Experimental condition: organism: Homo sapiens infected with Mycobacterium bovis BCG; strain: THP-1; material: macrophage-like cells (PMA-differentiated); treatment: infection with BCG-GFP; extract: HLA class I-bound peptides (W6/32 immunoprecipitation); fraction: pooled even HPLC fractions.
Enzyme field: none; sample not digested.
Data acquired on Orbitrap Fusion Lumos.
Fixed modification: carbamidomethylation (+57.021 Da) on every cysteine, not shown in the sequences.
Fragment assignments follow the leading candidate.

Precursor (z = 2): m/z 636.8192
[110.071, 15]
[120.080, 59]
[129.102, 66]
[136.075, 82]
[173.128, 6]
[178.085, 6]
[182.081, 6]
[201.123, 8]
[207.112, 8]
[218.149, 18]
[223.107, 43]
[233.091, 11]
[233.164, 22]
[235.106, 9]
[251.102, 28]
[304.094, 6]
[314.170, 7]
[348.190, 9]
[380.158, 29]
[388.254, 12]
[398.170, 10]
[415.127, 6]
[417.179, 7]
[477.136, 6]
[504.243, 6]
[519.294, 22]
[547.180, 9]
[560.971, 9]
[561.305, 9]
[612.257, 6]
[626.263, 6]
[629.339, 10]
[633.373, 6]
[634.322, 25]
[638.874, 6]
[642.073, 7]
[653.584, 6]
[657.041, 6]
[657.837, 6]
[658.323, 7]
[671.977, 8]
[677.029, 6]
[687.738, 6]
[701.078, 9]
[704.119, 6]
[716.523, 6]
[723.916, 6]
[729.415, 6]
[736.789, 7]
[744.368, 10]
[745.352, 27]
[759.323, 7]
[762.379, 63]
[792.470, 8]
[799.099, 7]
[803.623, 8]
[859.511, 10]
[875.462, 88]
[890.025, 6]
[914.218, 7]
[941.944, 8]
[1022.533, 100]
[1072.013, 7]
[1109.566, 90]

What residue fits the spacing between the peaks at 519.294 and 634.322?
That is a gap of 115.028, so it matches aspartate (D) (residue mass 115.027).

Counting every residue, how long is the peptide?
Peptide length = 11 residues.

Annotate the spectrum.
y2 +KA = 218.149; y4 +GL = 388.254; y5 +M = 519.294; y6 +D = 634.322; y7 +Q = 762.379; y8 +L = 875.462; y9 +F = 1022.533; y10 +S = 1109.566; b2 +YS = 251.102; b3 +F = 398.170; y2-NH3 = 201.123; y7-H2O = 744.368; y7-NH3 = 745.352; b2-H2O = 233.091; b3-H2O = 380.158; a2 = 223.107; internal SF-CO = 207.112; internal SF = 235.106; internal DMG = 304.094; internal SFL = 348.190; internal DMGL = 417.179; internal FLQD = 504.243; imm. F = 120.080; imm. Y = 136.075

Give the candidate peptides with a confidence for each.
YSFLQDMGLKA (very strong, 99%)

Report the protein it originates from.
Alpha-2-macroglobulin (A2M, Q7SIH1, Bos taurus), residues 669 to 679.

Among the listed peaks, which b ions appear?
b2 and b3.

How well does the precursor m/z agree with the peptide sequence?
Theoretical m/z = 636.8183, thus error = +1.4 ppm.